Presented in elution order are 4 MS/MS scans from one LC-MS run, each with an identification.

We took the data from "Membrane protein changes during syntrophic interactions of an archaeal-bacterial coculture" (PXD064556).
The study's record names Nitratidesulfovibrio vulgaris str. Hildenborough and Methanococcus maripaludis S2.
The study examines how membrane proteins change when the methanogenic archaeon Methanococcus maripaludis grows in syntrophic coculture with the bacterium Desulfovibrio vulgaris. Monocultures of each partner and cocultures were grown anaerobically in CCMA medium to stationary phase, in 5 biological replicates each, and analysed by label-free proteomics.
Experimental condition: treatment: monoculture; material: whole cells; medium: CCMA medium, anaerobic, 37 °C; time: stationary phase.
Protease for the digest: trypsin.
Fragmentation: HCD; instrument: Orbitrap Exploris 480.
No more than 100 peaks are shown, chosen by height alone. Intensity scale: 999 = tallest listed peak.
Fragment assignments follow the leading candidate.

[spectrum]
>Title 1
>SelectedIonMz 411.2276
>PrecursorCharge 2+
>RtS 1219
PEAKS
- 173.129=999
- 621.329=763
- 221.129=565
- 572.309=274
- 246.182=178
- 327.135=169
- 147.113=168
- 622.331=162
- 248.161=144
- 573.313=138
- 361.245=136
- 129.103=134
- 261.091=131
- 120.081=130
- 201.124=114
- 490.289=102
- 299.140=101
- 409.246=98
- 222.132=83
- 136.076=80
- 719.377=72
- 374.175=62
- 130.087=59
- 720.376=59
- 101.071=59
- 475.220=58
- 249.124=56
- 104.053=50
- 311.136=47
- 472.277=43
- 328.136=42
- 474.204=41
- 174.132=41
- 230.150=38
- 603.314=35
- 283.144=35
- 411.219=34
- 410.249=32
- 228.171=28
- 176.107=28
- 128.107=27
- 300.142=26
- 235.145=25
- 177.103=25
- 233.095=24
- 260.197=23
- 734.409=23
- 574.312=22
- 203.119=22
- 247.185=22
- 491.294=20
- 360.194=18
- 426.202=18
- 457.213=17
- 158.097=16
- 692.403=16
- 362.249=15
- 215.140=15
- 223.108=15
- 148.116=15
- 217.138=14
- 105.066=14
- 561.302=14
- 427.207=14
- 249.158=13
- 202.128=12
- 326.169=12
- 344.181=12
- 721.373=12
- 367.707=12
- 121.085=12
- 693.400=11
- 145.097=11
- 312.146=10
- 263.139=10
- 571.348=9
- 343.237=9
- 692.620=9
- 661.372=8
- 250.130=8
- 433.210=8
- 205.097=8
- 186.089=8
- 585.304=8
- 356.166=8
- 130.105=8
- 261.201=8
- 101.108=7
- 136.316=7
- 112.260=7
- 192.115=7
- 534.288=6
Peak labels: imm. K at 101.108; imm. M at 104.053; y1-H2O at 129.103; y1-NH3 at 130.087; y1-H2O isotope at 130.105; y1 at 147.113; y1 isotope at 148.116; a2 at 173.129; a2 isotope at 174.132; b2 at 201.124; b2 isotope at 202.128; int LT at 215.140; y2-H2O at 230.150; int ME-CO at 233.095; y2 at 248.161; int ME at 261.091; int ELT-H2O at 326.169; y3-H2O at 343.237; int ELT at 344.181; int IME-H2O at 356.166; y3 at 361.245; y3 isotope at 362.249; y6++ at 367.707; int IME at 374.175; y4-H2O at 472.277; int MELT at 475.220; y4 at 490.289; y4 isotope at 491.294; y5-H2O at 603.314; y5 at 621.329; y5 isotope at 622.331; y6 at 734.409
Candidate: SIMELTK (0.99)
Modified residues: none | Bonds covered: 6 of 6 | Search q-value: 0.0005 | Residues whose order the peaks leave open: none

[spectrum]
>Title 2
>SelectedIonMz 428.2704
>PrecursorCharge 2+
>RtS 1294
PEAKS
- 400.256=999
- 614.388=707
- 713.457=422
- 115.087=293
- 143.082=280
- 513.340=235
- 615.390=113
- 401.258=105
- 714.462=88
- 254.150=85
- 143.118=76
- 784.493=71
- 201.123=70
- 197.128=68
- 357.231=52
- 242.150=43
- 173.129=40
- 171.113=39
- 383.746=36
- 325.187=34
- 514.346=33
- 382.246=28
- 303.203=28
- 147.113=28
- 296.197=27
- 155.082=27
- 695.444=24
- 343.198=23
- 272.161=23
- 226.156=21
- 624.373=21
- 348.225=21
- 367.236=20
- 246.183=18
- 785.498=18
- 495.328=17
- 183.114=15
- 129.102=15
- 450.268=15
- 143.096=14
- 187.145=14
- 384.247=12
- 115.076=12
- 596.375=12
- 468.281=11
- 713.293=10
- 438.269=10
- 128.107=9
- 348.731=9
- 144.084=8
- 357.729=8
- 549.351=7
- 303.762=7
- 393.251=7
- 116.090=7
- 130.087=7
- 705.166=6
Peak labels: a2 at 115.087; a2 isotope at 116.090; y1-H2O at 129.102; y1-NH3 at 130.087; b2 at 143.082; int AV-CO at 143.118; b2 isotope at 144.084; y1 at 147.113; int PG at 155.082; int AV at 171.113; int VT-CO at 173.129; int VT-H2O at 183.114; int VT at 201.123; b3 at 242.150; y2 at 246.183; int PGV at 254.150; int AVT at 272.161; y3 at 303.203; b4-H2O at 325.187; b4 at 343.198; y7-H2O++ at 348.225; y7++ at 357.231; int IPGV at 367.236; y4-H2O at 382.246; y8-H2O++ at 383.746; y8-H2O++ isotope at 384.247; y4 at 400.256; y4 isotope at 401.258; b5-H2O at 438.269; y5 at 513.340; y5 isotope at 514.346; y6-H2O at 596.375; y6 at 614.388; y6 isotope at 615.390; y7-H2O at 695.444; y7 at 713.457; y7 isotope at 714.462; y8 at 784.493; y8 isotope at 785.498
Candidate: AAVTIPGVK (0.99)
Modified residues: none | Bonds covered: 8 of 8 | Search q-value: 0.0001 | Residues whose order the peaks leave open: none

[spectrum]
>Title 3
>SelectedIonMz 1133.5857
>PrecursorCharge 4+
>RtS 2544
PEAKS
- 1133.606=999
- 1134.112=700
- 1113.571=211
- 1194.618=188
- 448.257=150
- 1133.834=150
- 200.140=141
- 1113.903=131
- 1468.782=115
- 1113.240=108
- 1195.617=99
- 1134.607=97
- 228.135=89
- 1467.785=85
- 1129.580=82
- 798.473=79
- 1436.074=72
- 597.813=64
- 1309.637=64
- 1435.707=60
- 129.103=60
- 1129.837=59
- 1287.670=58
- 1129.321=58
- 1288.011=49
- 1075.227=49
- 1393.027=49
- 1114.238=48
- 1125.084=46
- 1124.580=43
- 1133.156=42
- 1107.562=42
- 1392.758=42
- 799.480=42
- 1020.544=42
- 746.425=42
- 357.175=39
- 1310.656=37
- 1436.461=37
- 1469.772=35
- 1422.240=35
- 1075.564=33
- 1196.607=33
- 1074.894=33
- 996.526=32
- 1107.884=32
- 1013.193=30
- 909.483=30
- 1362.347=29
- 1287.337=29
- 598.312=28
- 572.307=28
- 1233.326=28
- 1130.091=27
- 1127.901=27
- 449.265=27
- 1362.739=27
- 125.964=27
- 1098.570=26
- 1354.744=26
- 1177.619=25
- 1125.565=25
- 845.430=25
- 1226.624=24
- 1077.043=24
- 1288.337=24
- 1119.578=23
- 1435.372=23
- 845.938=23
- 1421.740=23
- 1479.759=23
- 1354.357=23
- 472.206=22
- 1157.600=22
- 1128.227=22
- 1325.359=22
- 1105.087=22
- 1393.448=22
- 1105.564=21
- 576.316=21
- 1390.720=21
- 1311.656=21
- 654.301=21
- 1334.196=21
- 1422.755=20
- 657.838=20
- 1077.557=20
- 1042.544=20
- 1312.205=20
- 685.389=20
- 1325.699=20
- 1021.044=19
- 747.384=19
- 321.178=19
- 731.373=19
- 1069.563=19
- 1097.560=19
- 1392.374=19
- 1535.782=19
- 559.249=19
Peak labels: y1-H2O at 129.103; a2 at 200.140; b2 at 228.135; b3 at 357.175; y4 at 448.257; b4 at 472.206; y5 at 576.316; y11++ at 597.813; y11++ isotope at 598.312; b6-H2O at 654.301; b11++ at 657.838; b12++ at 731.373; y7 at 746.425; b14++ at 845.430; b14++ isotope at 845.938; y8 at 909.483; y9 at 996.526; b28+++ at 1074.894; b28+++ isotope at 1075.227; b28+++ 2nd isotope at 1075.564; y10 at 1097.560; b29+++ at 1113.240; b29+++ isotope at 1113.571; b29+++ 2nd isotope at 1113.903; b29+++ 3rd isotope at 1114.238; precursor-NH3++++ at 1129.321; precursor-NH3++++ isotope at 1129.580; precursor-NH3++++ 2nd isotope at 1129.837; precursor-NH3++++ 3rd isotope at 1130.091; b10 at 1177.619; y11 at 1194.618; y11 isotope at 1195.617; y22++ at 1226.624; y34+++ at 1287.337; y34+++ isotope at 1287.670; y34+++ 2nd isotope at 1288.011; y34+++ 3rd isotope at 1288.337; y12 at 1309.637; y37+++ at 1392.374; y26++ at 1421.740; y26++ isotope at 1422.240; y28++ at 1535.782
Candidate: NLEDSIYTKLHFLDGYGLEKISLEKESVDPTSYGIQPGFK (0.99)
Modified residues: none | Bonds covered: 17 of 39 | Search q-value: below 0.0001 | Residues whose order the peaks leave open: N1-L2, S5-I6, Y7-L10, L13-D14, G15-L18, E19-V28, G34-I35, P37-K40
Likely co-fragmented peptide: ILKESNLPTLMYTLDIVSSK (2+, m/z 1133.13): y3 at 321.178; b6 at 685.389; b7 at 798.473; y13 at 1467.785

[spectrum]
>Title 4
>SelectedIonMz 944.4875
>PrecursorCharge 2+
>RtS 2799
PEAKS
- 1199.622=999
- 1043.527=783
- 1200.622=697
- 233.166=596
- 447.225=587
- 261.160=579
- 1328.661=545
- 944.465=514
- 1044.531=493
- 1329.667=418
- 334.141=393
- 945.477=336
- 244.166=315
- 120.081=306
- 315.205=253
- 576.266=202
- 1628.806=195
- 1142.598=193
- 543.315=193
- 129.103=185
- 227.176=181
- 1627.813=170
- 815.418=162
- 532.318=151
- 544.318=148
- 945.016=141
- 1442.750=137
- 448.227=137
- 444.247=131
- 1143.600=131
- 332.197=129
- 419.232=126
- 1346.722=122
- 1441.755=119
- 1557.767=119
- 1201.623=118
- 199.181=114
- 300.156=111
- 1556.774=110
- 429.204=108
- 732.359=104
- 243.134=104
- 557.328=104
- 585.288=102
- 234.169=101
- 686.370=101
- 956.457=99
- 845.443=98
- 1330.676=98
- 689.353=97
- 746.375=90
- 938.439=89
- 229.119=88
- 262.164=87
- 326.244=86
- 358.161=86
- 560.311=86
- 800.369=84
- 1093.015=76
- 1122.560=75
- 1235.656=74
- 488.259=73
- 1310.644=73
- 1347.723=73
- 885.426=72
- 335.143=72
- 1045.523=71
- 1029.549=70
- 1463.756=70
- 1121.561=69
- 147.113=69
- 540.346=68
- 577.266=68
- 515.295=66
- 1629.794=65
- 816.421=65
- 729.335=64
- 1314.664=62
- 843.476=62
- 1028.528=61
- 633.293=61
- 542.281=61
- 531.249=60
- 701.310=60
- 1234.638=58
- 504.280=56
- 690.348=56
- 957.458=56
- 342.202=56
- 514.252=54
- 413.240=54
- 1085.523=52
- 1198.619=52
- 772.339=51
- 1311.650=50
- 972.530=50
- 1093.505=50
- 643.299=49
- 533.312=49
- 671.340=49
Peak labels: imm. F at 120.081; y1-H2O at 129.103; y1 at 147.113; int DL at 229.119; a2 at 233.166; a2 isotope at 234.169; int LE at 243.134; y2 at 244.166; b2 at 261.160; b2 isotope at 262.164; int ADL at 300.156; y3 at 315.205; b3 at 332.197; int FAD at 334.141; int FAD isotope at 335.143; int DLE at 358.161; a4 at 419.232; y4 at 444.247; b4 at 447.225; b4 isotope at 448.227; a5 at 532.318; y5 at 557.328; b5 at 560.311; b6-H2O at 671.340; y6 at 686.370; b6 at 689.353; b7 at 746.375; y7 at 815.418; y7 isotope at 816.421; b8 at 845.443; y9 at 1043.527; y9 isotope at 1044.531; y10 at 1142.598; y10 isotope at 1143.600; y11 at 1199.622; y11 isotope at 1200.622; y11 2nd isotope at 1201.623; y12-H2O at 1310.644; y12-H2O isotope at 1311.650; y12 at 1328.661; y12 isotope at 1329.667; y12 2nd isotope at 1330.676; y13 at 1441.755; y13 isotope at 1442.750; y14 at 1556.774; y14 isotope at 1557.767; y15 at 1627.813; y15 isotope at 1628.806
Candidate: IFADLEGVVEEELEAPK (0.99)
Modified residues: none | Bonds covered: 14 of 16 | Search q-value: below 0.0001 | Residues whose order the peaks leave open: I1-F2, V9-E10